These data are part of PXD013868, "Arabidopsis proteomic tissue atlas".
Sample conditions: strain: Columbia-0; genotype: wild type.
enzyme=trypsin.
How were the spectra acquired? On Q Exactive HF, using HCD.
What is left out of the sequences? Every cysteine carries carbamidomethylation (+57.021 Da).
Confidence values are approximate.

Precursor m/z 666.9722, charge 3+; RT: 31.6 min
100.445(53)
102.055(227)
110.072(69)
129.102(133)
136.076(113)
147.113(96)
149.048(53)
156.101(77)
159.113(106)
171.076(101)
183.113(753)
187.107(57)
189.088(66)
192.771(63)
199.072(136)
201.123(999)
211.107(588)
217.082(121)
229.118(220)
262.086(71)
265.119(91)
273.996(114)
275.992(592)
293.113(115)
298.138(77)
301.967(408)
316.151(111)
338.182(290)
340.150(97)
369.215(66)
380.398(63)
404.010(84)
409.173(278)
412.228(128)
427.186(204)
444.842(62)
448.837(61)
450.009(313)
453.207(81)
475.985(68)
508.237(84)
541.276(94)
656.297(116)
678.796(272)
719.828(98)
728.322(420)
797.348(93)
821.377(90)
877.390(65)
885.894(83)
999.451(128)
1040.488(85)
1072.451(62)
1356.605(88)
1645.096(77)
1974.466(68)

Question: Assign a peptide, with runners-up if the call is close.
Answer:
  EVESVVNDQSQQDEHQK: firm

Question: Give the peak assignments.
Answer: 102.06 is a1, 110.07 is imm. H, 129.10 is y1-H2O, 147.11 is y1, 159.11 is internal SV-CO, 187.11 is internal SV, 189.09 is internal ES-CO, 199.07 is internal ES-H2O, 201.12 is a2, 211.11 is b2-H2O, 217.08 is internal ES, 229.12 is b2, 298.14 is internal VES-H2O, 316.15 is internal VES, 340.15 is b3-H2O, 412.23 is y3, 427.19 is b4-H2O, 541.28 is y4, 656.30 is y5, 678.80 is y11 2+, 728.32 is y12 2+, 821.38 is y14 2+, 877.39 is y15-NH3 2+, 885.89 is y15 2+, 999.45 is y8

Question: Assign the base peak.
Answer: m/z 201.123: a2, the first 2 residues (EV), charge 1+, minus CO.

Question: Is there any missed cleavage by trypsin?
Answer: The peptide contains none.